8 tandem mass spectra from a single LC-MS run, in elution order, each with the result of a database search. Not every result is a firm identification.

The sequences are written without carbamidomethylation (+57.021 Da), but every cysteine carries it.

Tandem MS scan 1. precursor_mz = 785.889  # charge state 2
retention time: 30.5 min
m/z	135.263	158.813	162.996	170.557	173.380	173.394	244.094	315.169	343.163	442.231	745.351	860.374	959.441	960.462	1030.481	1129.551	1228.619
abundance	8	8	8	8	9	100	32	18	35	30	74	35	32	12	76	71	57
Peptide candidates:
1. DAGVVVAVN[Deamidated]PTEAGDR 90%
Cleavages seen: 7 of 15; Order not shown by the fragments: D1-G3, P10-R16
Peak identities: 1030.481 -> y10, 745.351 -> y7, 1129.551 -> y11, 1228.619 -> y12, 343.163 -> b4, 860.374 -> y8, 244.094 -> b3, 959.441 -> y9, 442.231 -> b5, 315.169 -> a4

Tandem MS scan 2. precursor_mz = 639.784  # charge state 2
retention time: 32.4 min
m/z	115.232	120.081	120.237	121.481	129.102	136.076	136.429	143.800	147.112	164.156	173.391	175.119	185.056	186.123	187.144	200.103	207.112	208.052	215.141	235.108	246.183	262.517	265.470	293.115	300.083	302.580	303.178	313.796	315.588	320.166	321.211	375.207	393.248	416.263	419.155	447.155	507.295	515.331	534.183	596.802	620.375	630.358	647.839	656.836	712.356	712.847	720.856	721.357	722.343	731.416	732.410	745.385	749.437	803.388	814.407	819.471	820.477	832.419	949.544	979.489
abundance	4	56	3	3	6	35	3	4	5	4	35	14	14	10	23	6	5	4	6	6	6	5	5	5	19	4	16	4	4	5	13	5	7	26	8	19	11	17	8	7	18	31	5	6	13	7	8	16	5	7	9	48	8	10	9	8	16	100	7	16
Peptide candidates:
1. SN[Ammonia-loss]DFSDDVIQR 75%
Peak identities: 832.419 -> y7, 120.081 -> immonium F, 745.385 -> y6, 630.358 -> y5, 416.263 -> y3, 300.083 -> b3, 447.155 -> b4, 515.331 -> y4, 979.489 -> y8, 303.178 -> y2, 175.119 -> y1, 185.056 -> b2, 814.407 -> y7-H2O, 419.155 -> a4, 534.183 -> b5, 235.108 -> int FS, 207.112 -> int FS-CO

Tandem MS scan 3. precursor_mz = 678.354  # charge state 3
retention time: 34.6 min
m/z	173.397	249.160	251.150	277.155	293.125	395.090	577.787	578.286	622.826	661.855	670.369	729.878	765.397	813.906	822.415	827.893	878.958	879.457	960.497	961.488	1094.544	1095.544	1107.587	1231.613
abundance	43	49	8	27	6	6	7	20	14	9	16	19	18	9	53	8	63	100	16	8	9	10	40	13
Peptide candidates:
1. LYINAGGIHGSGLSVTSGW[Oxidation]K 30%
2. LYINAGGIH[Oxidation]GSGLSVTSGWK 5%
Same sequence; the site is what is uncertain.
Peak identities, assuming the first: 879.457 -> y18^2+ iso1, 878.958 -> y18^2+, 822.415 -> y17^2+, 249.160 -> a2, 277.155 -> b2, 729.878 -> y15^2+, 765.397 -> y16^2+, 960.497 -> y19^2+, 1231.613 -> y12, 1095.544 -> y11 iso1, 813.906 -> y17-NH3^2+, 661.855 -> b14-H2O^2+, 1094.544 -> y11, 251.150 -> int IH

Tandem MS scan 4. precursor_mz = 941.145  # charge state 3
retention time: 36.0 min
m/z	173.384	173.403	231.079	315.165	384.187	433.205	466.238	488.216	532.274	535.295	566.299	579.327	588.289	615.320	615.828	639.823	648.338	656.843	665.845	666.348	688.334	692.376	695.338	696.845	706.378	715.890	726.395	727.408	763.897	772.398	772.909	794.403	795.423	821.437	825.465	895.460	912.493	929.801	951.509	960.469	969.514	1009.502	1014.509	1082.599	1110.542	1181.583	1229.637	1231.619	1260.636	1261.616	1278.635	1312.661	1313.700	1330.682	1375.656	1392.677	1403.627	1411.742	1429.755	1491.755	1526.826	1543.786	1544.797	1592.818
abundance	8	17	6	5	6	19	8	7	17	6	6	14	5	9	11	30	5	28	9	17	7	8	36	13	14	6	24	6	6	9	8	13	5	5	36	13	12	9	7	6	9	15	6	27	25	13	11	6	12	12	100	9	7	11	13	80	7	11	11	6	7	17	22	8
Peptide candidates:
1. VTHQLFVSGLM[Oxidation]TVNPATNTVYVNN[Deamidated]GK 85%
2. VTHQLFVSGLM[Oxidation]TVNPATNTVYVN[Deamidated]NGK 15%
Same sequence; the site is what is uncertain.
Cleavages seen: 19 of 25; Order not shown by the fragments: V1-Q4, N23-K26
Peak identities, assuming the first: 1278.635 -> y12, 1392.677 -> y13, 825.465 -> b7, 695.338 -> y6, 639.823 -> y12^2+, 656.843 -> b12-H2O^2+, 1082.599 -> b10, 1110.542 -> y10, 726.395 -> b6, 1544.797 -> b14 iso1, 433.205 -> y4, 532.274 -> y5, 1543.786 -> b14, 1009.502 -> y9, 579.327 -> b5, 706.378 -> b13-H2O^2+, 1375.656 -> y13-NH3, 696.845 -> y13^2+, 895.460 -> y8, 794.403 -> y7, 1181.583 -> y11, 912.493 -> b8, 1261.616 -> y12-NH3, 1260.636 -> y12-H2O, 1429.755 -> b13, 1411.742 -> b13-H2O, 1330.682 -> b12, 1229.637 -> b11, 969.514 -> b9, 665.845 -> b12^2+, 772.398 -> b14^2+, 1312.661 -> b12-H2O, 615.320 -> b11^2+, 466.238 -> b4, 1592.818 -> y15, 688.334 -> y13-NH3^2+, 951.509 -> b9-H2O, 1491.755 -> y14, 763.897 -> b14-NH3^2+, 1014.509 -> b19^2+, 384.187 -> int NPAT, 315.165 -> int TVN

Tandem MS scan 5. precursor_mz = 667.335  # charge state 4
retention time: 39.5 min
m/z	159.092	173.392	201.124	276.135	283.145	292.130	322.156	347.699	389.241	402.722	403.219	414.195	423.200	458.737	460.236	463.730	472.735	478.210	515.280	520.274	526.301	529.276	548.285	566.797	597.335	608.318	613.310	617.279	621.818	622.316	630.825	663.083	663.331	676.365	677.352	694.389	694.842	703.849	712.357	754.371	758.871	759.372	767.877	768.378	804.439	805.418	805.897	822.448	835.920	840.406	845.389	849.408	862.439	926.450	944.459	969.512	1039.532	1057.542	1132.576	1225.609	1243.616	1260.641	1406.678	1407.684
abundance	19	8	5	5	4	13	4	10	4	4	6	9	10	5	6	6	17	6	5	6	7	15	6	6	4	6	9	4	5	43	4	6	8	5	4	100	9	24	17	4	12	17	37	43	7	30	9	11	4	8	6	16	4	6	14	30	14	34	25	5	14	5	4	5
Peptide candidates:
1. EVNHHLDVLWYQYFQPAHLEK 99%
Cleavages seen: 13 of 20; Order not shown by the fragments: E1-H5, L6-D7, L19-K21
Peak identities: 694.389 -> y6, 622.316 -> b10^2+, 768.378 -> b12^2+ iso1, 767.877 -> b12^2+, 1057.542 -> b9, 805.418 -> y7-NH3, 969.512 -> y8, 1132.576 -> y9, 703.849 -> b11^2+, 159.092 -> immonium W, 472.735 -> b8^2+, 712.357 -> y11^2+, 759.372 -> b12-NH3^2+, 849.408 -> b13^2+, 529.276 -> b9^2+, 944.459 -> b8, 1243.616 -> b10, 1039.532 -> b9-H2O, 292.130 -> int YQ, 758.871 -> b12-H2O^2+, 822.448 -> y7, 347.699 -> y6^2+, 423.200 -> b7^2+, 414.195 -> b7-H2O^2+, 694.842 -> b11-H2O^2+, 613.310 -> b10-H2O^2+, 663.331 -> precursor-NH3^4+ iso1, 840.406 -> b13-H2O^2+, 526.301 -> y4, 804.439 -> y7-H2O, 403.219 -> y7-NH3^2+, 663.083 -> precursor-NH3^4+, 463.730 -> b8-H2O^2+, 520.274 -> b9-H2O^2+, 548.285 -> int PAHLE, 926.450 -> b8-H2O, 566.797 -> y9^2+, 478.210 -> int WYQ, 845.389 -> b7, 1225.609 -> b10-H2O, 276.135 -> int FQ, 621.818 -> y10-H2O^2+, 1407.684 -> b11 iso1, 1260.641 -> y10, 201.124 -> a2, 1406.678 -> b11, 402.722 -> y7-H2O^2+, 389.241 -> y3, 597.335 -> y5, 617.279 -> b5, 630.825 -> y10^2+

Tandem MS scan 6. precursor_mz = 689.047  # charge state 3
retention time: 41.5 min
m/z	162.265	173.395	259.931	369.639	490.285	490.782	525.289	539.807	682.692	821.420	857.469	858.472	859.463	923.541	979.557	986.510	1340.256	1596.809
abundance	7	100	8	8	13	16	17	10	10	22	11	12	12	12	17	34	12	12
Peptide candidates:
1. RLNWSSIEVGPLHLDLSK with an M+1 precursor 60%
Peak identities: 986.510 -> b8, 979.557 -> y9, 490.782 -> y9^2+ iso1, 490.285 -> y9^2+, 859.463 -> b15^2+, 858.472 -> b7 iso1, 857.469 -> b7

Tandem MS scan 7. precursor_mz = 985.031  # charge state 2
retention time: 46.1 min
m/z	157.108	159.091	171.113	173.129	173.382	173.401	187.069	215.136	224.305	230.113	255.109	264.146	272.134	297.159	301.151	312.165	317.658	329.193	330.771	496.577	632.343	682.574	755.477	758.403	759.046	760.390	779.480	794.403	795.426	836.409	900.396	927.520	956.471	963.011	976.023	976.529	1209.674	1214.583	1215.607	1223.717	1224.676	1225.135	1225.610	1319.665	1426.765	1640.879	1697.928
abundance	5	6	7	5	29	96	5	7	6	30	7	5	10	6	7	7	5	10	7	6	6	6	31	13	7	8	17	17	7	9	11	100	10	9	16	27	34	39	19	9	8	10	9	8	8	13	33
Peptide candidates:
1. DRPFLMPIEDVLTIPGR 90%
Cleavages seen: 6 of 16; Order not shown by the fragments: P3-M6, P7-D10, V11-L12, T13-I14, P15-R17
Peak identities: 927.520 -> y16^2+, 1214.583 -> b10, 1209.674 -> y11, 1697.928 -> y15, 755.477 -> y7, 976.529 -> precursor-NH3^2+, 976.023 -> precursor-H2O^2+, 1640.879 -> b14, 329.193 -> y3, 272.134 -> b2, 1426.765 -> b12, 760.390 -> b6, 255.109 -> b2-NH3, 312.165 -> y3-NH3, 157.108 -> y1-H2O

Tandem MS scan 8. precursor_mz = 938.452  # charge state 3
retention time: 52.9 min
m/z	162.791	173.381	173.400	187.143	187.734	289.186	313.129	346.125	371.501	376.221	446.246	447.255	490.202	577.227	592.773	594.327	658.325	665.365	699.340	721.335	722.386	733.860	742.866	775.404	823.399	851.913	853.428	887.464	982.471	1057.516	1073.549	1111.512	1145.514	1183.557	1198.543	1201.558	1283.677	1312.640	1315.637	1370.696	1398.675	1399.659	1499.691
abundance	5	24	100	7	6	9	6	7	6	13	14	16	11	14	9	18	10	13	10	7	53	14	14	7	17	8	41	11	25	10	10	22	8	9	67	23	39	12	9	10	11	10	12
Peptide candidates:
1. TLTFNM[Oxidation]VYASGLTSLSQ[Deamidated]EMGAFASAAK 99%
Cleavages seen: 14 of 26; Order not shown by the fragments: T1-V7, Y8-A9, S10-G11, L12-T13, S14-L15, A25-K27
Peak identities: 1198.543 -> y12, 722.386 -> y8, 853.428 -> y9, 982.471 -> y10, 1201.558 -> b11, 1111.512 -> y11, 594.327 -> y6, 823.399 -> b7, 447.255 -> y5, 376.221 -> y4, 665.365 -> y7, 1398.675 -> y14, 1057.516 -> b9, 1183.557 -> b11-H2O, 289.186 -> y3, 346.125 -> int SQ[Deamidated]E, 187.143 -> a2

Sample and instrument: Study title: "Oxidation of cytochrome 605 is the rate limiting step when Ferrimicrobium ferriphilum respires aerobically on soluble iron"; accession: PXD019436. This one is from Ferrimicrobium acidiphilum DSM 19497. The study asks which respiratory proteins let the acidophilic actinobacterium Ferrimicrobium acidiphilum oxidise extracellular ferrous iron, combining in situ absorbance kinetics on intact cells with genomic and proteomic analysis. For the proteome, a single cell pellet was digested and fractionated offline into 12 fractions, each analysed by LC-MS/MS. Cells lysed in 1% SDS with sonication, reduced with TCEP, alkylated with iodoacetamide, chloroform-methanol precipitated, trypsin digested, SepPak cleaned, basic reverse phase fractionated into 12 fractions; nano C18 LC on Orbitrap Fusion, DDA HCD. Sample conditions: run type: fraction series; strain: DSM 19497; material: cells; fraction: basic reverse phase fraction 03. Proteins were proteolysed with trypsin. Acquisition details: instrument Orbitrap Fusion, fragmentation HCD.